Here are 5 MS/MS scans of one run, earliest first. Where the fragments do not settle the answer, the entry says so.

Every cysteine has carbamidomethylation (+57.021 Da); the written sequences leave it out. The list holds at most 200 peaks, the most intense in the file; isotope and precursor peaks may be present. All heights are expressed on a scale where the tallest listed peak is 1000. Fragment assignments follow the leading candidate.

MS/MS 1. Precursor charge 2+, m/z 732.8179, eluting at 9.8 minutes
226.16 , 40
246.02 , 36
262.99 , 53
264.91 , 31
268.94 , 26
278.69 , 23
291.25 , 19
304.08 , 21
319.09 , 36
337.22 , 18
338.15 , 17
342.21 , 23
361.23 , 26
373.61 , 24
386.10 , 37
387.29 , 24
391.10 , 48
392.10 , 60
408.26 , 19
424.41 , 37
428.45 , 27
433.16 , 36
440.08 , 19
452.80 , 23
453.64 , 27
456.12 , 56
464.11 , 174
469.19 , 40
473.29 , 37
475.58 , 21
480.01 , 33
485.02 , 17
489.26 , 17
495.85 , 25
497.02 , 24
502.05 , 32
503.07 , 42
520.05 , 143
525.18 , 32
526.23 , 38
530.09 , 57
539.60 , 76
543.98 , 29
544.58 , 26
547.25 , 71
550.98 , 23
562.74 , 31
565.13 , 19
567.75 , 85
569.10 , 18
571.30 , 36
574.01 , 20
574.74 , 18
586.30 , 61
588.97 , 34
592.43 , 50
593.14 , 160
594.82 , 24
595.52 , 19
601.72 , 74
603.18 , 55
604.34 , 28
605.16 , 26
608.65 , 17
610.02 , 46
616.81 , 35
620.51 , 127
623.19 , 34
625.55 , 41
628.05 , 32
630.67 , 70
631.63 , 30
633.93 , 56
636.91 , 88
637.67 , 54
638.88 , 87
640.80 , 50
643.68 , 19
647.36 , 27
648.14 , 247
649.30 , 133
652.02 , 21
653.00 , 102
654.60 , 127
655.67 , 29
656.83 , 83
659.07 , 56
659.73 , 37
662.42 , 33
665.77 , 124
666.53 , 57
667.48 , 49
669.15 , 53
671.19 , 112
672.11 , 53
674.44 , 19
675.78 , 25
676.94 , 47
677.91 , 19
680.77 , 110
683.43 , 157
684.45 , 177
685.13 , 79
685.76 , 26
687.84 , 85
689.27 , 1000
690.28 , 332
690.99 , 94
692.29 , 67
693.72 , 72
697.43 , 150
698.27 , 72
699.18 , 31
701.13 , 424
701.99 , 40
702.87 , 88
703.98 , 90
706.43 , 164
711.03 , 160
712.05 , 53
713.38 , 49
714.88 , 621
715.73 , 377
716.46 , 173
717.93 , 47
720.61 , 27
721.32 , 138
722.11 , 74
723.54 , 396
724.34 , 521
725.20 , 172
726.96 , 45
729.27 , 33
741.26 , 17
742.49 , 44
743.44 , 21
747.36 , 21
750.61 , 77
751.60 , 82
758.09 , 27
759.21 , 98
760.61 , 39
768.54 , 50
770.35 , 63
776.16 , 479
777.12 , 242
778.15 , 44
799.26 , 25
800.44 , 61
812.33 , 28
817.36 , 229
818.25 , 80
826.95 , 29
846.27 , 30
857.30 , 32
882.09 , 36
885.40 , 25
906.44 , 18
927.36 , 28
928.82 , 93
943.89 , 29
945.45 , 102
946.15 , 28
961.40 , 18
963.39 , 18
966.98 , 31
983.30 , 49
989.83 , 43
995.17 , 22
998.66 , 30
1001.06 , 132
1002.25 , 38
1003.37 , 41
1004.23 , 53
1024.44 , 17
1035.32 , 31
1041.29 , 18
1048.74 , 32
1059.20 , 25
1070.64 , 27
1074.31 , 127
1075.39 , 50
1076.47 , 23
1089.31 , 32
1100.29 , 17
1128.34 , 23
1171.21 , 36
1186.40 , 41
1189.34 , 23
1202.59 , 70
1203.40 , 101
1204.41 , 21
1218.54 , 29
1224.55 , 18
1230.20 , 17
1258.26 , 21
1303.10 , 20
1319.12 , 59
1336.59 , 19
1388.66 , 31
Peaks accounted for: 464.11 -> y4 | 689.27 -> y6 +PQ | 817.36 -> y7 +Q | 945.45 -> y8 +Q | 1074.31 -> y9 +E | 262.99 -> b2 +MM | 391.10 -> b3 +Q | 520.05 -> b4 +E | 648.14 -> b5 +Q | 776.16 -> b6 +Q | 1189.34 -> b10 | 671.19 -> y6-H2O | 799.26 -> y7-H2O | 927.36 -> y8-H2O | 502.05 -> b4-H2O | 503.07 -> b4-NH3 | 759.21 -> b6-NH3 | 983.30 -> b8-H2O | 723.54 -> prec-H2O 2+ | 649.30 -> b5 isotope | 672.11 -> y6-H2O isotope | 690.28 -> y6 isotope | 777.12 -> b6 isotope | 818.25 -> y7 isotope | 1075.39 -> y9 isotope
Assignment: MMQEQQPQSTEK (90%)
Modifications: none
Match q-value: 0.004
Measured neutral mass: 1463.621 Da

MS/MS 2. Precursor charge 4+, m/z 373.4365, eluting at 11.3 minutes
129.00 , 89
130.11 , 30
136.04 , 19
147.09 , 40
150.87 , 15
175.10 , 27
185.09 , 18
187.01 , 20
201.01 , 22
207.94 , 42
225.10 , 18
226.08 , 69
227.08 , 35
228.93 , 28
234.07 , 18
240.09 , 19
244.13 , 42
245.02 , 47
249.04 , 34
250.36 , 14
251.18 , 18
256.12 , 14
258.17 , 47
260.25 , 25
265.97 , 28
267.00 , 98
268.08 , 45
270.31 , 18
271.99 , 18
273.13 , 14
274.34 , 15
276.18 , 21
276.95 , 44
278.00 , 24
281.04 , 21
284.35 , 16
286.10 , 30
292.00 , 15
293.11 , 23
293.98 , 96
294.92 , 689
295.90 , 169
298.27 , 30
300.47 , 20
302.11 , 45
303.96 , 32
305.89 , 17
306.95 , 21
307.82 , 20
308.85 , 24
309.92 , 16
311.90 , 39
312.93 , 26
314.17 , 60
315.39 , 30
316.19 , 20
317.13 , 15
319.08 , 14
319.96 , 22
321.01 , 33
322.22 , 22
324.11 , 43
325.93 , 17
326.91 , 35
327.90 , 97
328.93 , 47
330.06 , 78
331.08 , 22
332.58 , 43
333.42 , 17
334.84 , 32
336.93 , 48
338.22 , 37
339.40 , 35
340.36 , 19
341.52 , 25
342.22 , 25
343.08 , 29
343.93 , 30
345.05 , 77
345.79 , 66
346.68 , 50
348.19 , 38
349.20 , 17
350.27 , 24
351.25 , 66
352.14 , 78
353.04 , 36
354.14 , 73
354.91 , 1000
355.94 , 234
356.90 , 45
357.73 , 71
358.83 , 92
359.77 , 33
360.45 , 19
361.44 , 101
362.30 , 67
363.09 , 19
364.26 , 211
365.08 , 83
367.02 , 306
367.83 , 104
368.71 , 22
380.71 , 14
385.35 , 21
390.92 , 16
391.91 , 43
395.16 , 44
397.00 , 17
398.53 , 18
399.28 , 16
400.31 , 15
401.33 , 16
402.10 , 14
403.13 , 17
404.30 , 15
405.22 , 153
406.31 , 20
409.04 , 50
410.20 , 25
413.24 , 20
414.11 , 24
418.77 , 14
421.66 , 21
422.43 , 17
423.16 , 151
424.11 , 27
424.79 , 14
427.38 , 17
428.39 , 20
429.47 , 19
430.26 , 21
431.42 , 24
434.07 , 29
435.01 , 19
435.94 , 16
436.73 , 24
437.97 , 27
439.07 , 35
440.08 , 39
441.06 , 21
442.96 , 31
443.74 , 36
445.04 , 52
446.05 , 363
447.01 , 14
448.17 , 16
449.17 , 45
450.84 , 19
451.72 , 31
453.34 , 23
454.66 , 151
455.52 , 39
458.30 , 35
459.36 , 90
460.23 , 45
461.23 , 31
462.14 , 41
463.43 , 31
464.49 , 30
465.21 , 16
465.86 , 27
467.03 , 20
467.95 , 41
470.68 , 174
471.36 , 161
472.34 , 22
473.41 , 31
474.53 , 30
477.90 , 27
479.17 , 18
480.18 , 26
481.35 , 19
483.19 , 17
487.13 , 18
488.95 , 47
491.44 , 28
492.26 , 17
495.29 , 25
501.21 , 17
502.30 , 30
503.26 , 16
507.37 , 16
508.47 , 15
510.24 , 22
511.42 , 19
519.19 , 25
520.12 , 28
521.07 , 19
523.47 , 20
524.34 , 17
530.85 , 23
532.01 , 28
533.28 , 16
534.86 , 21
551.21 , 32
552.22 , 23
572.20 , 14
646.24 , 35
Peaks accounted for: 405.22 -> y7 2+ | 302.11 -> b3 +EDG | 129.00 -> y1-H2O
Assignment: EDGSYEEALVHLK with an M+1 precursor (25%); else EQWLRDMAQQGK with an M+1 precursor (15%); else something else (60%)
More than one sequence is compatible with the scan.
Measured neutral mass: 1489.717 Da (M+1 peak)

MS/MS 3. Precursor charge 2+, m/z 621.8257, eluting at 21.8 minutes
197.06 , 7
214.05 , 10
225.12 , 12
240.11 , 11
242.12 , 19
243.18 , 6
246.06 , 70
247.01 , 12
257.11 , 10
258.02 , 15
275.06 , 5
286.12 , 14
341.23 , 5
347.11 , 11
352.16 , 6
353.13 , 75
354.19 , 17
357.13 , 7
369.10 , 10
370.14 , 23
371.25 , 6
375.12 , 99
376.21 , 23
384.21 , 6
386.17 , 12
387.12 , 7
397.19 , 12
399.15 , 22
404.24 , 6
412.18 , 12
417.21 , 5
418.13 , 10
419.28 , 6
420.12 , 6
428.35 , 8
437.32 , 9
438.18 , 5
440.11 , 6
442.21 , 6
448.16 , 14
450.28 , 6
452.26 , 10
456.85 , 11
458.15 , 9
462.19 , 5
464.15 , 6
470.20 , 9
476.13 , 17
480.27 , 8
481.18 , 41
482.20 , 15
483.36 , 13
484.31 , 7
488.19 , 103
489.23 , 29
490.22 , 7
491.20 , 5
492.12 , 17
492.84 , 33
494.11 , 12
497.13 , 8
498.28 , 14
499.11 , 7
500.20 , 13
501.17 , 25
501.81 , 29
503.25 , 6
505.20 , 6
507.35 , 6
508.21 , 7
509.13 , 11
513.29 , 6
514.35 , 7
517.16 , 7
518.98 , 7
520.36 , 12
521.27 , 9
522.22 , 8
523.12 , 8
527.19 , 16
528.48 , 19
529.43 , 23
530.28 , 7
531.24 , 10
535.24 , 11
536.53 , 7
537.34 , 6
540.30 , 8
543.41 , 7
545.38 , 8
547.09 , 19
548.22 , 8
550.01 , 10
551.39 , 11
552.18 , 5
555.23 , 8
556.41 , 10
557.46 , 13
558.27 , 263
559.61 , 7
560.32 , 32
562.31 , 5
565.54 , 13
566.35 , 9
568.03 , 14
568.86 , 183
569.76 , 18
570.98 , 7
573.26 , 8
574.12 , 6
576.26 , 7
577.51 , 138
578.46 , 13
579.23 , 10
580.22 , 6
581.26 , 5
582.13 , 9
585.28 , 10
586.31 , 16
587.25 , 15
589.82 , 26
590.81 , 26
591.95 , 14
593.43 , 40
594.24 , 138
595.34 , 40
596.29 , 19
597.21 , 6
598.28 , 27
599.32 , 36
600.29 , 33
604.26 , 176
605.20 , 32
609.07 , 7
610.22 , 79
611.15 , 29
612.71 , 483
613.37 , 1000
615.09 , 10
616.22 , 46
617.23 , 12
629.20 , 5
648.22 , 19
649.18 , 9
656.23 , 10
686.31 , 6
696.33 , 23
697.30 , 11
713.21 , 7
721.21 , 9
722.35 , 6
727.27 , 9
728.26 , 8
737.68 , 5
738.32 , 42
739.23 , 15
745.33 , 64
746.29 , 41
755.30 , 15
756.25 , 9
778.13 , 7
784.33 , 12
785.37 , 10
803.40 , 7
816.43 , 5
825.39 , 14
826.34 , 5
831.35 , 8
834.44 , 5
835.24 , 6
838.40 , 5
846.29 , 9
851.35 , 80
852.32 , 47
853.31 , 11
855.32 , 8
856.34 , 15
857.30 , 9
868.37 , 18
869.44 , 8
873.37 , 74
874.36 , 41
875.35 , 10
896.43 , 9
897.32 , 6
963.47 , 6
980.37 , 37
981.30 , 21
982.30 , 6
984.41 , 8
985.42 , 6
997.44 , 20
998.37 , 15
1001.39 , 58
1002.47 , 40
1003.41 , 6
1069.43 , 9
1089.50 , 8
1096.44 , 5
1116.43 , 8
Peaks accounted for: 246.06 -> y2 +RA | 375.12 -> y3 +E | 488.19 -> y4 +L | 616.22 -> y5 +Q | 745.33 -> y6 +E | 873.37 -> y7 +Q | 1001.39 -> y8 +Q | 501.17 -> y8 2+ | 558.27 -> y9 2+ +L | 370.14 -> b3 +QLQ | 997.44 -> b8 | 577.51 -> b9 2+ +R | 598.28 -> y5-H2O | 353.13 -> b3-NH3 | 481.18 -> b4-NH3 | 610.22 -> b5-NH3 | 738.32 -> b6-NH3 | 851.35 -> b7-NH3 | 980.37 -> b8-NH3 | 612.71 -> prec-H2O 2+ | 354.19 -> b3-NH3 isotope | 371.25 -> b3 isotope | 376.21 -> y3 isotope | 482.20 -> b4-NH3 isotope | 489.23 -> y4 isotope | 611.15 -> b5-NH3 isotope | 617.23 -> y5 isotope | 739.23 -> b6-NH3 isotope | 852.32 -> b7-NH3 isotope | 874.36 -> y7 isotope | 981.30 -> b8-NH3 isotope | 998.37 -> b8 isotope | 1002.47 -> y8 isotope
Assignment: QLQQEQLERA (99%)
Modifications: none
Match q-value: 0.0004
Measured neutral mass: 1241.637 Da

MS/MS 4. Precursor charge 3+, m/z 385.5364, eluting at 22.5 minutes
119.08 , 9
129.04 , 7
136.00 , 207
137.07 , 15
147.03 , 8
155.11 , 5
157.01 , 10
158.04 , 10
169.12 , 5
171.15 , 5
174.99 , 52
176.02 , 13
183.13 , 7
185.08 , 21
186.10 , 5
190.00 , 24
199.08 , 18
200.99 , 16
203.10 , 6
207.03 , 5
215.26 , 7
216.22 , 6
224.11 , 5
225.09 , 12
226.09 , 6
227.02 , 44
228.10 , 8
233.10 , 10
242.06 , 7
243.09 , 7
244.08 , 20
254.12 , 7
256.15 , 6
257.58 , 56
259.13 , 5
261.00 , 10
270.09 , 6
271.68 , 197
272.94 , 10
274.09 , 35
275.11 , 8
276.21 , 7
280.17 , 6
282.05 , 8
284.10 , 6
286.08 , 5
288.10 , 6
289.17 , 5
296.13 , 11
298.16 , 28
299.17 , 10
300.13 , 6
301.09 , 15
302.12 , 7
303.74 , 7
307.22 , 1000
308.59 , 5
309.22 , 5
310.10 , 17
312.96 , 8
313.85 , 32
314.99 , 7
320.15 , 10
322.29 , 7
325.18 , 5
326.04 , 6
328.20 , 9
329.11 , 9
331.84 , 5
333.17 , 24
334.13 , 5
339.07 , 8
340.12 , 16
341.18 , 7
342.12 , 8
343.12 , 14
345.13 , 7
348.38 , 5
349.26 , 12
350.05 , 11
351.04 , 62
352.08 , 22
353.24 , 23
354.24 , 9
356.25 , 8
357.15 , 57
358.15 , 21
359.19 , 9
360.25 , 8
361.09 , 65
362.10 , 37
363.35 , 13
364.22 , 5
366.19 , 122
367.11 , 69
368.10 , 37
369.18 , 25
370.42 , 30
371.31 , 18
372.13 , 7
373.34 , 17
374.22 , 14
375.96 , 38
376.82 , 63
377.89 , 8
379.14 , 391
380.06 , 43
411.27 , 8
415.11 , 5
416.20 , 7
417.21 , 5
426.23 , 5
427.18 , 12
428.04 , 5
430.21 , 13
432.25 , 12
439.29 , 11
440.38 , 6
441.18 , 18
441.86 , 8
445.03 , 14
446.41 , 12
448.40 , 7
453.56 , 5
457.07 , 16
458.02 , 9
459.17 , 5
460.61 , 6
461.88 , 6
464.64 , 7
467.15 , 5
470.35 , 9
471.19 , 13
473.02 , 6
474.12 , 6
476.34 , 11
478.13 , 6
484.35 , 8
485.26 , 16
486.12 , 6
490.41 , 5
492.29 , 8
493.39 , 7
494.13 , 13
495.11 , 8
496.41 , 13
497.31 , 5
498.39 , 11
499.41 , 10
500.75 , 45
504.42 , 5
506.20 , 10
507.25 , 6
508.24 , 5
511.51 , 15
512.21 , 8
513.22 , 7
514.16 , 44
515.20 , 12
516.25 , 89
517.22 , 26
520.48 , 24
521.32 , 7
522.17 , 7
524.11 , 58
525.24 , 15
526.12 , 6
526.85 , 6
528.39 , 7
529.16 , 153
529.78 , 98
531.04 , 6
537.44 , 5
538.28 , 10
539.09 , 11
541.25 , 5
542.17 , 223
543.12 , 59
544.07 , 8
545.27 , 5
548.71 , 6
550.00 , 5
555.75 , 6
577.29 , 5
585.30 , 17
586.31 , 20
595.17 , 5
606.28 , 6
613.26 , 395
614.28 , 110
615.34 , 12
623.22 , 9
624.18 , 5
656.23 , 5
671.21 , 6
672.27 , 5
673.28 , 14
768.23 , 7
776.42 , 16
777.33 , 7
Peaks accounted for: 174.99 -> y1 +R | 274.09 -> y2 +V | 516.25 -> y4 +EI | 613.26 -> y5 +P | 307.22 -> y5 2+ | 500.75 -> y8 2+ +SHY | 529.16 -> y9 2+ +G | 379.14 -> b4 | 190.00 -> b4 2+ | 542.17 -> b5 +Y | 271.68 -> b5 2+ | 361.09 -> b4-H2O | 136.00 -> Imm-Y | 380.06 -> b4 isotope | 517.22 -> y4 isotope | 543.12 -> b5 isotope | 614.28 -> y5 isotope
Assignment: PGSHYPEIVR (99%)
Modifications: none
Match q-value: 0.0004
Measured neutral mass: 1153.587 Da

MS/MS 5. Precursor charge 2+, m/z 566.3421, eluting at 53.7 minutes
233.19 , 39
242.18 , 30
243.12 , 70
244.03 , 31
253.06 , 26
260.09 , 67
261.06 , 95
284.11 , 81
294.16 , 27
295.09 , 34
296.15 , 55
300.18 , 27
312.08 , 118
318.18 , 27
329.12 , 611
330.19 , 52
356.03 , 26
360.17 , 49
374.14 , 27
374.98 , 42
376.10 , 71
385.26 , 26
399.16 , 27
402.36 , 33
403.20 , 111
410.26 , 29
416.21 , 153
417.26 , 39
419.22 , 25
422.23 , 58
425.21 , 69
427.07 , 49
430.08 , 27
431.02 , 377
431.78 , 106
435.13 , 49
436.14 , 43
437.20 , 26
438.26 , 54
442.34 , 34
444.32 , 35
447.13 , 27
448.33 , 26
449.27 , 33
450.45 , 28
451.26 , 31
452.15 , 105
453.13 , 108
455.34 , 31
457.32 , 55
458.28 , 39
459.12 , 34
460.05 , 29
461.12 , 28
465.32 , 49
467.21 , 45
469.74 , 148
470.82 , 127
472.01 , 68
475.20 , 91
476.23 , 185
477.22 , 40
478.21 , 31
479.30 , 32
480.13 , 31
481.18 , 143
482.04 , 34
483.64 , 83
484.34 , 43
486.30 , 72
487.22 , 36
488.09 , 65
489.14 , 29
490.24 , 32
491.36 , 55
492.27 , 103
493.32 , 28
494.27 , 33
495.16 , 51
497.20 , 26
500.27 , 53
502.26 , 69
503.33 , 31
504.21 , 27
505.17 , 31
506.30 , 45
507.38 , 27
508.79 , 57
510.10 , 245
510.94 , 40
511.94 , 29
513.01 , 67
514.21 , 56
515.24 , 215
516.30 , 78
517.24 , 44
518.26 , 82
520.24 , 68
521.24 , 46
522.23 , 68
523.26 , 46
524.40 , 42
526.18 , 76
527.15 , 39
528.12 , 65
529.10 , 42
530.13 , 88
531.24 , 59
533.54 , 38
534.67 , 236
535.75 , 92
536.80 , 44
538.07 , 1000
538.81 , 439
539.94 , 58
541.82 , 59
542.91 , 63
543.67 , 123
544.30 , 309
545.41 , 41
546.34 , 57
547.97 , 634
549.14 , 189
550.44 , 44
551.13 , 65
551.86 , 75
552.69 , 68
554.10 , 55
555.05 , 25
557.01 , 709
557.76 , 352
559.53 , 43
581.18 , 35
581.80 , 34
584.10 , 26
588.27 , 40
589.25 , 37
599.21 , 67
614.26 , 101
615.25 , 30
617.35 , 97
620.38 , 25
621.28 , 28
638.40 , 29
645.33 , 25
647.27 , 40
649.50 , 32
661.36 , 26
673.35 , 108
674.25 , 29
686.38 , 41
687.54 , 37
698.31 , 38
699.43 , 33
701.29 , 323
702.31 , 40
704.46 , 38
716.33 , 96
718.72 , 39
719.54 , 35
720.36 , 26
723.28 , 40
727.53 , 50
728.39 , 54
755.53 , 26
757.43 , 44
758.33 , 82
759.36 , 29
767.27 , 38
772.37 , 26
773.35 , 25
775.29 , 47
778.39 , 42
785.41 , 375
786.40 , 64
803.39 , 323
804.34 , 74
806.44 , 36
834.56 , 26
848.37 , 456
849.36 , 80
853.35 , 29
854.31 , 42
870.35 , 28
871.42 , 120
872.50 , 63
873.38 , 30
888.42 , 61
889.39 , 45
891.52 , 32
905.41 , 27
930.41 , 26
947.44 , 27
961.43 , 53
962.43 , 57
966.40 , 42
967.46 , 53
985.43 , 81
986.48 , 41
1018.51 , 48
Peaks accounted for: 614.26 -> y5 | 701.29 -> y6 +S | 758.33 -> y7 +G | 673.35 -> b6 | 985.43 -> y9-NH3 | 871.42 -> y8 or b8 | 557.01 -> prec-H2O 2+ | 615.25 -> y5 isotope | 674.25 -> b6 isotope | 702.31 -> y6 isotope | 759.36 -> y7 isotope | 986.48 -> y9-NH3 isotope
Assignment: KMIGSRTPLK with an M+1 precursor (70%); else ITNFVSLPLK (15%); else something else (15%)
More than one sequence is compatible with the scan.
Measured neutral mass: 1130.670 Da (M+1 peak)

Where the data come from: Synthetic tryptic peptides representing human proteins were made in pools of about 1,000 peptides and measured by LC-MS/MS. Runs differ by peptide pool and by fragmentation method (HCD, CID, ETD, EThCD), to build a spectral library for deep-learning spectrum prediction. Conditions of this sample: run type: standard; material: synthetic tryptic peptide pool. The fragmentation method was CID, and the measurements were made on Orbitrap Fusion ETD. Fragments were measured at unit resolution, so match them within 0.5 m/z. Material: synthetic peptides.